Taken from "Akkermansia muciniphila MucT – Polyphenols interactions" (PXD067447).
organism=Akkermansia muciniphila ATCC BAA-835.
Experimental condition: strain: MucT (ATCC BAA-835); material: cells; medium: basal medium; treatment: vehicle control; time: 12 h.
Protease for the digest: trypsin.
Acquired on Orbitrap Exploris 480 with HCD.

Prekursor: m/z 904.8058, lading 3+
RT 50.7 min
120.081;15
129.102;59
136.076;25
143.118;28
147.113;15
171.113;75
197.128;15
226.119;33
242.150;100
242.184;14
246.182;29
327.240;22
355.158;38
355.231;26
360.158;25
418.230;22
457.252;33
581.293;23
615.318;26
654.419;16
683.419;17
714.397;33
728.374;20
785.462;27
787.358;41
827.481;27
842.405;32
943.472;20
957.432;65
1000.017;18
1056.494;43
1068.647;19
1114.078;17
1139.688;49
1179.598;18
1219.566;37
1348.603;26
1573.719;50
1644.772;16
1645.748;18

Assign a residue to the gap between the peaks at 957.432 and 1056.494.
The peaks are 99.062 apart, matching valine (V) with residue mass 99.068.

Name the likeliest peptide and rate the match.
#1 VAALMEVLKLAPQEYVDNFYGDVK [almost certain]

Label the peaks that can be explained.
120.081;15 F immonium
129.102;59 y1-H2O
136.076;25 Y immonium
143.118;28 a2
147.113;15 y1
171.113;75 b2
197.128;15 n/a
226.119;33 PQ internal
242.150;100 b3
242.184;14 LK internal
246.182;29 y2
327.240;22 a4
355.158;38 n/a
355.231;26 b4
360.158;25 MEV internal
418.230;22 y4
457.252;33 n/a
581.293;23 y5
615.318;26 b6
654.419;16 n/a
683.419;17 n/a
714.397;33 n/a
728.374;20 n/a
785.462;27 n/a
787.358;41 y13^2
827.481;27 n/a
842.405;32 y7
943.472;20 y16^2
957.432;65 y8
1000.017;18 y17^2
1056.494;43 y9
1068.647;19 b10
1114.078;17 y19^2
1139.688;49 b11
1179.598;18 y20^2
1219.566;37 y10
1348.603;26 y11
1573.719;50 y13
1644.772;16 n/a
1645.748;18 n/a